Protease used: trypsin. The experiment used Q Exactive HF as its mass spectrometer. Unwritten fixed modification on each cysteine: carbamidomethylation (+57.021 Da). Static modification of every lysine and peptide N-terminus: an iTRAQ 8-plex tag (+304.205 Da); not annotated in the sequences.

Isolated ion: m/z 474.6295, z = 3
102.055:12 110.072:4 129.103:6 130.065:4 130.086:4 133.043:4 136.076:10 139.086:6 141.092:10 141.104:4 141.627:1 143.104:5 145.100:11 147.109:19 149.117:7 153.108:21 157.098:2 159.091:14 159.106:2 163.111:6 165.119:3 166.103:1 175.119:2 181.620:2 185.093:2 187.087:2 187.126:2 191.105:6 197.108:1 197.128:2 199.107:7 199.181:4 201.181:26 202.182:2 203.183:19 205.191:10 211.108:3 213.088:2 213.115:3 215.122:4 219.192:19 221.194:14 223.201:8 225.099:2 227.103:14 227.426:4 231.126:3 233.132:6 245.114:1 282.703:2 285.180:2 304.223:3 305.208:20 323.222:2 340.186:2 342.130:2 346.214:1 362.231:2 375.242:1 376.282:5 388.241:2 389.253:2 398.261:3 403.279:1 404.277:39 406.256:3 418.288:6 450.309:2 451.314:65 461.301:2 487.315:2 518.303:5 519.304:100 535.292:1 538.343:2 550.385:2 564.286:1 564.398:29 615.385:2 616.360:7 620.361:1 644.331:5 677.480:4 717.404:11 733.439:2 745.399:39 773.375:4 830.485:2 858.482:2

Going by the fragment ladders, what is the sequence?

With m/z 474.6295 and charge 3+, the precursor has a neutral mass of 1420.867 Da.

y ladder as read from the C-terminus, with water plus a proton (19.018) as the base:
y1 451.314: +432.296 = K(+304.21)
y2 564.398: +113.084 = L/I
y3 677.480: +113.082 = L/I
Subtract the last y ion from the whole peptide (MH+): 744.39 = unidentified residues

b series read N-terminus first; origin at a proton (1.007):
b1 404.277: +403.270 = V with the terminal +304.21
b2 519.304: +115.027 = D
b3 616.360: +97.056 = P
b4 745.399: +129.039 = E
b5 858.482: +113.083 = L/I
Last b ion to MH+ minus water: 545.38 = a gap (could be K(+304.21) + L/I, in either order)

It matches VDPEILK, which is 1420.875 Da by calculation. The ladders do not distinguish L from I.

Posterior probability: 98%
Interpreted peaks: 102.055: immonium E, 199.107: int(PE-CO), 227.103: int(PE), 282.703: y2 2+, 305.208: intact tag, 340.186: int(PEI), 376.282: a1, 404.277: b1, 451.314: y1, 519.304: b2, 564.398: y2, 616.360: b3, 677.480: y3, 717.404: a4, 745.399: b4, 830.485: a5, 858.482: b5